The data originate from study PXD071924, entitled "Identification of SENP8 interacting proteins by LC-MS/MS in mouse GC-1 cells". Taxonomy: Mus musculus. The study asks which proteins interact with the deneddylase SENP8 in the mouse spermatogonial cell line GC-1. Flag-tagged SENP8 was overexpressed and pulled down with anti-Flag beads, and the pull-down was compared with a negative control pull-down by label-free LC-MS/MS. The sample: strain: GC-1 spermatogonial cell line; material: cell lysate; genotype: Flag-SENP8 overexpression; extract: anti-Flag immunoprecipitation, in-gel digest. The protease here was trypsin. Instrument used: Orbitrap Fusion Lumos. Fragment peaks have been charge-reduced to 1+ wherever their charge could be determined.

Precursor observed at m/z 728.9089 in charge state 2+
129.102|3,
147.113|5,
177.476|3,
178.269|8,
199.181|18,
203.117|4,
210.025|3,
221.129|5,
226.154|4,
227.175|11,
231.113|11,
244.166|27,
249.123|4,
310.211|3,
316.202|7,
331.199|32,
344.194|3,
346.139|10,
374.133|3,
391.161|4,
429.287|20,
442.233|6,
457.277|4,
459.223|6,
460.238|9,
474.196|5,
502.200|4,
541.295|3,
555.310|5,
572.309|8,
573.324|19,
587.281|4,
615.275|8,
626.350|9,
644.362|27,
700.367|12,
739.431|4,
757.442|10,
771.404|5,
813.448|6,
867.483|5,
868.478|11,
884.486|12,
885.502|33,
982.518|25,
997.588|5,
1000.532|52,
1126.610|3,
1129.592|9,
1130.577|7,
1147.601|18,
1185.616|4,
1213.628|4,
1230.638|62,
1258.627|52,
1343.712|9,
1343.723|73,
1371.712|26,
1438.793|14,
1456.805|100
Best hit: ILT[-18.0106]FDQLALESPK
Certainty: good
Modifications: dehydration on T3
Calculated monoisotopic mass: 1455.7973 Da
Share of listed intensity explained: 80%
Source protein: Large ribosomal subunit protein eL18 (Rpl18, P35980)
Location: 120-132
Marked peaks: 129.102 = y1-H2O; 147.113 = y1; 199.181 = a2; 203.117 = internal T[-18.0106]F-CO; 226.154 = y2-H2O; 227.175 = b2; 231.113 = internal T[-18.0106]F; 244.166 = y2; 310.211 = b3; 331.199 = y3; 344.194 = internal LT[-18.0106]F; 346.139 = internal T[-18.0106]FD; 391.161 = internal FDQ; 429.287 = a4; 442.233 = y4-H2O; 457.277 = b4; 459.223 = internal LT[-18.0106]FD; 460.238 = y4; 474.196 = internal T[-18.0106]FDQ; 555.310 = y5-H2O; 572.309 = b5; 573.324 = y5; 626.350 = y6-H2O; 644.362 = y6; 700.367 = b6; 739.431 = y7-H2O; 757.442 = y7; 813.448 = b7; 867.483 = y8-H2O; 868.478 = y8-NH3; 884.486 = b8; 885.502 = y8; 982.518 = y9-H2O; 1000.532 = y9; 1126.610 = b10; 1129.592 = y10-H2O; 1130.577 = y10-NH3; 1147.601 = y10; 1230.638 = y11; 1343.723 = y12; 1456.805 = parent